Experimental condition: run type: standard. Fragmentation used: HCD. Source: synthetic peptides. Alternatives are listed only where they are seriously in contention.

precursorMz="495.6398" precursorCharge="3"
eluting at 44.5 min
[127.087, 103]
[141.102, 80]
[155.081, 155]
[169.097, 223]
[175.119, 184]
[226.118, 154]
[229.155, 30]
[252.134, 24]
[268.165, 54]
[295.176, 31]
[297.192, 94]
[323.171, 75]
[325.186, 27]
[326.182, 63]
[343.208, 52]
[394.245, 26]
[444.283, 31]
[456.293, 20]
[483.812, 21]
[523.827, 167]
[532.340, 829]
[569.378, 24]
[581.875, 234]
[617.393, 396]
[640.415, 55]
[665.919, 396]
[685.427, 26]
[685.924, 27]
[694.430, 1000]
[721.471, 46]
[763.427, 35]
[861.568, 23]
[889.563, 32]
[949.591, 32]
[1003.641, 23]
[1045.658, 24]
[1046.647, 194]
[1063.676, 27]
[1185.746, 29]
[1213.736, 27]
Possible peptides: {"PGPAVPGLRALLPAR": "99%"}
Modifications: none
Molecular formula: C68H117N21O16
Precursor mass error: -0.8 ppm
Assignments:
m/z 175.12: y1
m/z 343.21: y3
m/z 456.29: y4
m/z 569.38: y5
m/z 640.42: y6
m/z 483.81: y9^2+
m/z 1063.68: y10
m/z 532.34: y10^2+
m/z 581.88: y11^2+
m/z 617.39: y12^2+
m/z 665.92: y13^2+
m/z 444.28: y13^3+
m/z 694.43: y14^2+
m/z 155.08: b2
m/z 252.13: b3
m/z 323.17: b4
m/z 326.18: y3-NH3
m/z 949.59: y9-NH3
m/z 1046.65: y10-NH3
m/z 523.83: y10-NH3^2+
m/z 127.09: a2
m/z 295.18: a4
m/z 141.10: int. PA-CO
m/z 169.10: int. PA
m/z 226.12: int. GPA
m/z 268.17: int. PAV
m/z 325.19: int. GPAV